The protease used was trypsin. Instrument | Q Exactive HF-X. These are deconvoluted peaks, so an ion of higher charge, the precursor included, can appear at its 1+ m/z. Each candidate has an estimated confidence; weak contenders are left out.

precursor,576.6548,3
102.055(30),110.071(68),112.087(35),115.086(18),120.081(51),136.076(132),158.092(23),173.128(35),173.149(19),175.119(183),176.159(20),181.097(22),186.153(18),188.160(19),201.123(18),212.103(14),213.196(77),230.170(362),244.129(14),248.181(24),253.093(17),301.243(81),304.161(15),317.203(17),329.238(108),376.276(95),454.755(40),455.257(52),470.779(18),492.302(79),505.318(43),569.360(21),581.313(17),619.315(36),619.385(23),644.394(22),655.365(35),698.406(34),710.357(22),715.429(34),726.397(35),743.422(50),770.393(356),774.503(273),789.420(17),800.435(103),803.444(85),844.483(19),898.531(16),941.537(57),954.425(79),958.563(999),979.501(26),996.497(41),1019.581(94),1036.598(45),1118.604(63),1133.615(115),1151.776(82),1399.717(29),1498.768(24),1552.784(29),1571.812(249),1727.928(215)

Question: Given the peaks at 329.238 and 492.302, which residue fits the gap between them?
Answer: Gap 163.064: tyrosine (Y), residue mass 163.063.

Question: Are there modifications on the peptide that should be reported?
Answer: Reportable modification: yes; a TMT 6/10/11-plex tag on the N-terminus and a TMT 6/10/11-plex tag on K7.

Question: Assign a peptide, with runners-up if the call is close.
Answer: (+229.16)-VYYDPNK(+229.16)SQR
Conf.: 99%

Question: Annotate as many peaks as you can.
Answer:
y6 958.563
tag ion 230.170
b4 770.393
y1 175.119
imm Y 136.076
b1 329.238
a1 301.243
b2 492.302
y6-NH3 941.537
imm R-NH3 112.087
b3 655.365
y9 1399.717
y1-NH3 158.092
internal-PNK(+229.16) 569.360
y5-NH3 844.483
y6-H2O^2 470.779
internal-PN 212.103

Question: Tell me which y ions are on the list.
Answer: y1, y6 and y9.

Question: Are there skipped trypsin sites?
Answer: 1 in total, after K7.

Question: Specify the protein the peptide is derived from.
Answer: WD repeat-containing protein 70 (WDR70, Q9NW82), residues 497 to 506.